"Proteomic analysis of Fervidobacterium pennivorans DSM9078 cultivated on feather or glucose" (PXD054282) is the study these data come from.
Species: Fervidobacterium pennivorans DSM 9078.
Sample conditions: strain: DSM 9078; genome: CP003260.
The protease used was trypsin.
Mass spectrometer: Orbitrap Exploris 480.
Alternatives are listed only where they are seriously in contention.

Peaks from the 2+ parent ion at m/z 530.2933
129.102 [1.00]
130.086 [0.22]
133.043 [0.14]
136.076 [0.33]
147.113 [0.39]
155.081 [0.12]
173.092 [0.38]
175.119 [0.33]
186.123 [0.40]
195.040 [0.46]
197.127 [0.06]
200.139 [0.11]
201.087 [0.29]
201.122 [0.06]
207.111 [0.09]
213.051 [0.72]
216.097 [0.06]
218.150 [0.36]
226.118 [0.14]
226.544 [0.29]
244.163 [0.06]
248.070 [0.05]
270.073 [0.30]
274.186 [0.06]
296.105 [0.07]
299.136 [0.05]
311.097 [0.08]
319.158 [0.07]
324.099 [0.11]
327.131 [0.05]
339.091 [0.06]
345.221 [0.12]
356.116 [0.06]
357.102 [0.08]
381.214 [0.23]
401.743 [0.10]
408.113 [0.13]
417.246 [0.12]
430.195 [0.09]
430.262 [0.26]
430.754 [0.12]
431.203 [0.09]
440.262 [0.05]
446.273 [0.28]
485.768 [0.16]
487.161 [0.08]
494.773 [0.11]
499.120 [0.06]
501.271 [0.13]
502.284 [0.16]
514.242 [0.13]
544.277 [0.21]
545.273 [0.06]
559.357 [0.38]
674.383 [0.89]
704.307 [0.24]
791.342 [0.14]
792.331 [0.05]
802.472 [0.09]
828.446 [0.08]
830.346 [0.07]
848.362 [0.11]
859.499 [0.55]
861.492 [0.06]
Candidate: AEGKDLTAVR
Assignment confidence: 99%
Monoisotopic mass: 1058.5720 Da
Matched intensity: 31%
Backbone bonds with an ion: 9 of 9
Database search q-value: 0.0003
Source protein: DNA mismatch repair protein MutL (Ferpe_1971, H9UES6)
Residues: 367-376
Species: Fervidobacterium pennivorans
Specificity: one end was not made by the enzyme
Order taken from the database: none
Peak annotations:
ion	m/z
y6	674.383
y8	859.499
y5	559.357
a2	173.092
y1	175.119
b2	201.087
y4	446.273
y9-H2O 2+	485.768
y3	345.221
y9 2+	494.773
y7 2+	401.743
EGKD internal	430.195
y7	802.472
y2	274.186